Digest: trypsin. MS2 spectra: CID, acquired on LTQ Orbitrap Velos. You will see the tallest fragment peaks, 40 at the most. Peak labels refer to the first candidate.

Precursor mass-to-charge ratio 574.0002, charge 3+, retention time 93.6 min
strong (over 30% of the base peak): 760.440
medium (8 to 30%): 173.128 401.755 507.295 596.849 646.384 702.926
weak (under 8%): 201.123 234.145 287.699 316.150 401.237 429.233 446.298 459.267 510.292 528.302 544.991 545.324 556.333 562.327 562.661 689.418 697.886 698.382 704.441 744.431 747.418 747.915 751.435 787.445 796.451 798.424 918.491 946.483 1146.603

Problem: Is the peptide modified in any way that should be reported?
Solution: No modifications to list.

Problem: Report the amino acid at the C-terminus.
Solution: That is lysine (K).

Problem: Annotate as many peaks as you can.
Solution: y(2) = 234.145 | y(4) = 446.298 | y(5)^2+ = 287.699 | y(6) = 689.418 | y(7)^2+ = 401.755 | y(8)^2+ = 459.267 | y(10)^2+ = 596.849 | y(11)^2+ = 646.384 | y(12)^2+ = 702.926 | y(13)^2+ = 760.440 | y(13)^3+ = 507.295 | y(14)^3+ = 544.991 | b(2) = 201.123 | b(3) = 316.150 | b(4) = 429.233 | b(5) = 528.302 | b(8) = 918.491 | b(10) = 1146.603 | b(14)^2+ = 787.445 | y(13)-18^2+ = 751.435 | b(5)-18 = 510.292 | a(2) = 173.128 | a(4) = 401.237 | y(14)^3+ isotope = 545.324

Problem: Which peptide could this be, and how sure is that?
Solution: SIDLVFKDLDKLVSK
Confidence in the match: 99%
Other candidates: none in contention